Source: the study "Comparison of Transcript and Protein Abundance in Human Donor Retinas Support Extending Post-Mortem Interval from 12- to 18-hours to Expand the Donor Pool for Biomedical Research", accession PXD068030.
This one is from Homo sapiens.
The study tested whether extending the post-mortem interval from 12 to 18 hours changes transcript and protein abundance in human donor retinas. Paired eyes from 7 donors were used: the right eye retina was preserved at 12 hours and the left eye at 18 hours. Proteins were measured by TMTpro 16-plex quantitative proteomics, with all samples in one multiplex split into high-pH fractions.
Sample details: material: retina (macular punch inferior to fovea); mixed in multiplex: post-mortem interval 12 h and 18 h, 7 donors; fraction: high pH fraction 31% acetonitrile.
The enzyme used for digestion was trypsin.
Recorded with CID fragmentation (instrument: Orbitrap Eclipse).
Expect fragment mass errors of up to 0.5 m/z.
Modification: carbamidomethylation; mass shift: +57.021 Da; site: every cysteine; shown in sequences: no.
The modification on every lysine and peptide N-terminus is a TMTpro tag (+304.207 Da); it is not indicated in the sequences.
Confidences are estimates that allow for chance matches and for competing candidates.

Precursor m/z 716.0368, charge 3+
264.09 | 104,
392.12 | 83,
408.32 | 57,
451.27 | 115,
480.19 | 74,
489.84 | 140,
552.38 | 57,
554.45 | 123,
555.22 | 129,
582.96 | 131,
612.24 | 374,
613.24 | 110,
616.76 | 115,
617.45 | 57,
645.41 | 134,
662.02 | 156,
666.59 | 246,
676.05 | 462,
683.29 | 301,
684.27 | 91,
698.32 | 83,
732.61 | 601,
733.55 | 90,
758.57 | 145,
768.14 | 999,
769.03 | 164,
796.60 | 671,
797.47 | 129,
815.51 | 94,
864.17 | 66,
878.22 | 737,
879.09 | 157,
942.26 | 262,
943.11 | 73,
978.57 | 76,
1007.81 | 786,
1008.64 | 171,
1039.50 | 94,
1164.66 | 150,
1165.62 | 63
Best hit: GALVLGYEGWLAGYQMN, very high
Calculated mass: 2145.0890 Da
Mass error: -0.2 ppm
Explained intensity: 80%
Protein: Non-selective voltage-gated ion channel VDAC1 (VDAC1, P21796)
Measured neutral mass: 2145.089 Da
Peptide ends: one end was not made by the enzyme
Order not shown by the fragments: G1-V4
Interpreted peaks: 768.14 [b12++]; 1007.81 [b16++]; 878.22 [b14++]; 796.60 [b13++]; 732.61 [b11++]; 676.05 [b10++]; 612.24 [y5]; 683.29 [y6]; 942.26 [b15++]; 1164.66 [b9]; 758.57 [b5]; 489.84 [b7++]; 645.41 [b4]; 582.96 [b9++]; 555.22 [y4]; 554.45 [b8++]; 613.24 [y5 isotope]; 264.09 [y2]; 815.51 [b6]; 1039.50 [y9]; 684.27 [y6 isotope]; 392.12 [y3]; 978.57 [b7]; 1165.62 [b9 isotope]; 617.45 [a4]; 408.32 [b6++]